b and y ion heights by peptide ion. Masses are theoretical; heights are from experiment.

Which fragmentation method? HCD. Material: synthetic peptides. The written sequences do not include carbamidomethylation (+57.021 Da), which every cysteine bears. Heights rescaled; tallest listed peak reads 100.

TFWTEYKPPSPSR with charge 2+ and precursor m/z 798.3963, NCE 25
175.119 / 2 y1;
249.123 / 6 b2;
359.204 / 1 y3;
435.203 / 6 b3;
536.250 / 5 b4;
543.289 / 4 y5;
581.299 / 7 y10^2;
640.341 / 100 y6;
665.293 / 10 b5;
674.338 / 33 y11^2;
747.872 / 4 y12^2;
768.436 / 15 y7;
828.356 / 14 b6;
931.500 / 15 y8;
956.451 / 7 b7;
1060.542 / 8 y9;
1161.590 / 9 y10;
1347.669 / 3 y11

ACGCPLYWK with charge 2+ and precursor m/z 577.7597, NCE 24
147.113 / 9 y1;
232.075 / 48 b2;
289.096 / 7 b3;
333.192 / 17 y2;
449.127 / 13 b4;
496.255 / 11 y3;
542.241 / 36 y8^2;
609.340 / 1 y4;
659.264 / 4 b6;
706.392 / 44 y5;
822.327 / 7 b7;
866.423 / 10 y6;
923.444 / 100 y7;
1008.407 / 4 b8

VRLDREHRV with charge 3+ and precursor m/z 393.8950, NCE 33
206.127 / 19 y3^2;
256.177 / 19 b2;
274.187 / 19 y2;
320.698 / 31 b5^2;
348.699 / 44 y5^2;
369.261 / 6 b3;
385.219 / 50 b6^2;
411.246 / 56 y3;
453.749 / 75 b7^2;
462.754 / 100 y7^2;
484.288 / 81 b4;
540.289 / 25 y4

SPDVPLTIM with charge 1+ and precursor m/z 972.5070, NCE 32
150.058 / 2 y1;
185.092 / 8 b2;
263.142 / 6 y2;
300.119 / 100 b3;
364.190 / 8 y3;
399.187 / 43 b4;
477.274 / 2 y4;
496.240 / 10 b5;
574.327 / 56 y5;
609.324 / 6 b6;
673.395 / 3 y6;
710.372 / 7 b7;
823.456 / 2 b8

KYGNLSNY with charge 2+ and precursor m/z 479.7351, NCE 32
182.081 / 100 y1;
292.166 / 12 b2;
296.124 / 24 y2;
332.177 / 4 b6^2;
349.187 / 5 b3;
383.156 / 3 y3;
463.230 / 61 b4;
576.314 / 68 b5;
663.346 / 29 b6;
777.389 / 31 b7

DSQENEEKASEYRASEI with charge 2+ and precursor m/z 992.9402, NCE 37
132.102 / 2 y1;
203.066 / 18 b2;
331.125 / 14 b3;
460.167 / 21 b4;
574.210 / 6 b5;
575.315 / 13 y5;
577.296 / 5 y10^2;
703.253 / 10 b6;
738.378 / 57 y6;
763.360 / 5 y13^2;
819.356 / 2 b14^2;
827.881 / 2 y14^2;
867.421 / 22 y7;
927.393 / 3 b16^2;
935.427 / 4 y16^2;
954.453 / 72 y8;
1025.490 / 100 y9;
1031.428 / 3 b9;
1153.585 / 50 y10;
1282.627 / 29 y11;
1411.670 / 9 y12;
1525.713 / 5 y13

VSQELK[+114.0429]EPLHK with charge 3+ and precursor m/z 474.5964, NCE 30
147.113 / 25 y1;
187.108 / 30 b2;
247.658 / 5 y4^2;
284.172 / 43 y2;
315.166 / 4 b3;
397.256 / 7 y3;
433.248 / 16 y6^2;
444.209 / 7 b4;
489.790 / 25 y7^2;
494.309 / 98 y4;
554.311 / 19 y8^2;
557.293 / 4 b5;
618.341 / 12 y9^2;
623.351 / 48 y5;
638.338 / 3 b10^2;
661.857 / 100 y10^2;
799.431 / 1 b6;
865.489 / 40 y6;
978.573 / 28 y7;
1107.616 / 27 y8

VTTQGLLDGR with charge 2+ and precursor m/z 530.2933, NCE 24
175.119 / 3 y1;
201.123 / 42 b2;
232.140 / 24 y2;
302.171 / 2 b3;
347.167 / 17 y3;
379.711 / 11 y7^2;
430.230 / 79 b4;
460.251 / 31 y4;
480.759 / 20 y9^2;
487.251 / 4 b5;
573.336 / 15 y5;
600.335 / 16 b6;
630.357 / 100 y6;
713.419 / 19 b7;
758.416 / 40 y7;
828.446 / 3 b8;
859.463 / 73 y8;
960.511 / 16 y9